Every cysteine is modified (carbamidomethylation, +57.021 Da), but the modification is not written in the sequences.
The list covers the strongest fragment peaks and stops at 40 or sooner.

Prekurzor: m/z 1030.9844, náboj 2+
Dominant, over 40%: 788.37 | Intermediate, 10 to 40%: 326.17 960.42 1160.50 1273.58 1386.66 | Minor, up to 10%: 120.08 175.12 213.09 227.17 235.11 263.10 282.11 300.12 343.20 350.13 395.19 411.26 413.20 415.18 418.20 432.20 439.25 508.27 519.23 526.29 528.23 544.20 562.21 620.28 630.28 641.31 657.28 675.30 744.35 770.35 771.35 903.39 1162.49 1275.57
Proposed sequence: FDSPDLLLEAGDPATSPCR, probability 99%
Mods: only the fixed ones | Molecular formula: C88H137N23O32S | Calculated monoisotopic mass: 2059.9521 Da | Intensity explained: 90% | Bonds covered: 13 of 18 | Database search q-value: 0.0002
What each peak is: imm. F = 120.08 | y(1) = 175.12 | internal-PD = 213.09 | internal-LL = 227.17 | a(2) = 235.11 | b(2) = 263.10 | internal-DSP-H2O = 282.11 | internal-DSP = 300.12 | internal-PDL = 326.17 | b(3) = 350.13 | internal-SPDL = 413.20 | y(3)-NH3 = 415.18 | y(3) = 432.20 | internal-PDLL = 439.25 | y(4) = 519.23 | b(5)-H2O = 544.20 | b(5) = 562.21 | y(5) = 620.28 | b(6)-H2O = 657.28 | b(6) = 675.30 | y(7)-H2O = 770.35 | y(7)-NH3 = 771.35 | b(7) = 788.37 | y(8) = 903.39 | y(9) = 960.42 | y(11) = 1160.50 | b(12) = 1273.58 | y(13) = 1386.66

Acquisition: Digestion enzyme: trypsin. Acquisition instrument: Orbitrap Fusion Lumos.